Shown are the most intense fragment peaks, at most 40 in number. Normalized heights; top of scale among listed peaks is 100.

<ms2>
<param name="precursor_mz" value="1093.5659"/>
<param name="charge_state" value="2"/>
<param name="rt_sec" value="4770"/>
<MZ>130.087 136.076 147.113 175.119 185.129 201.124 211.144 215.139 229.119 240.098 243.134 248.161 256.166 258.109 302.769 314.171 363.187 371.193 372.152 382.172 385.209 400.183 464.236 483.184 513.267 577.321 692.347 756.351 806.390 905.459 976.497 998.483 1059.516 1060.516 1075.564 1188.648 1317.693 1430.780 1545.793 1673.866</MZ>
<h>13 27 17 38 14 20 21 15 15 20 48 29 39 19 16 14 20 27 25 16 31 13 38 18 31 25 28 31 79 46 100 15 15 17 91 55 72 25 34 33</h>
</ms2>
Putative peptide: AALEQGADIEIVAVNDLTDTK
Estimated confidence: confident, 99%
Mods: none
Molecular formula: C93H156N24O36
Theoretical neutral mass: 2185.1114 Da
Intensity explained: 87%
Cleavages seen: 17 of 20
Neutral mass: 2185.117 Da
Order not fixed by the main ion series: A1-L3, G6-A7
Identified fragments: y1-NH3 at 130.087, y1 at 147.113, internal AL at 185.129, internal DI-CO at 201.124, internal LT at 215.139, internal DI at 229.119, internal EQ-H2O at 240.098, internal LE at 243.134, y2 at 248.161, b3 at 256.166, internal EQ at 258.109, internal ALE at 314.171, y3 at 363.187, internal LEQ at 371.193, internal QGAD at 372.152, b4 at 385.209, internal AVND at 400.183, y4 at 464.236, b5 at 513.267, y5 at 577.321, y6 at 692.347, b8 at 756.351, y7 at 806.390, y8 at 905.459, y9 at 976.497, b10 at 998.483, y10 at 1075.564, y11 at 1188.648, y12 at 1317.693, y13 at 1430.780, y14 at 1545.793, y16 at 1673.866

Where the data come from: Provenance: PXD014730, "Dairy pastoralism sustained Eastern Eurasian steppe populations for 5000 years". The sample: organism: Homo sapiens (ancient); material: dental calculus; extract: demineralized, SP3 protein extraction. Peptides were generated by digestion with trypsin. Acquisition was done on Q Exactive.